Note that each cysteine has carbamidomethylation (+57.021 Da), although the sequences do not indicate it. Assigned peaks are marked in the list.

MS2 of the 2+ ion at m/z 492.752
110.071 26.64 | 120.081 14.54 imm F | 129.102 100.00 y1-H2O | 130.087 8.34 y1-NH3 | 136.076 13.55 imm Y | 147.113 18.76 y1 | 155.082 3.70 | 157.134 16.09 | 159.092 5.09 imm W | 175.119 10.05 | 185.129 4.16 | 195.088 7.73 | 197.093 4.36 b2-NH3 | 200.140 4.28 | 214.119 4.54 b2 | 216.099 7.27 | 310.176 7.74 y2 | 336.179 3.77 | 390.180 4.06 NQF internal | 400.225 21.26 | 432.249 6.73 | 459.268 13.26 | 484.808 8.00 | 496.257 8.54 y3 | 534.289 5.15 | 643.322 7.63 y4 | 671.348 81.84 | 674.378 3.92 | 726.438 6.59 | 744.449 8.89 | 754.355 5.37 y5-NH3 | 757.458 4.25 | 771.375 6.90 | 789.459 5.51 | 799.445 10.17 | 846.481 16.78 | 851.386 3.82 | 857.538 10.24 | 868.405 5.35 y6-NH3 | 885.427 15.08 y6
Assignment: VNQFWYK
Chance of being right: 99%
Other possibilities: none
Mods: none
Calculated monoisotopic mass: 983.4865 Da
Share of listed intensity explained: 43%
Backbone bonds with an ion: 6 of 6
Order not fixed by the main ion series: none

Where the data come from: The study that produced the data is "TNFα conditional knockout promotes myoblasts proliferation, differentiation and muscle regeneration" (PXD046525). The analysed material came from Mus musculus. Sample details: material: primary myoblasts; genotype: floxed control (Tnf flox); time: 2 days differentiation; extract: nuclear protein fraction. Enzyme: trypsin. Acquisition details: instrument Orbitrap Exploris 480, fragmentation HCD.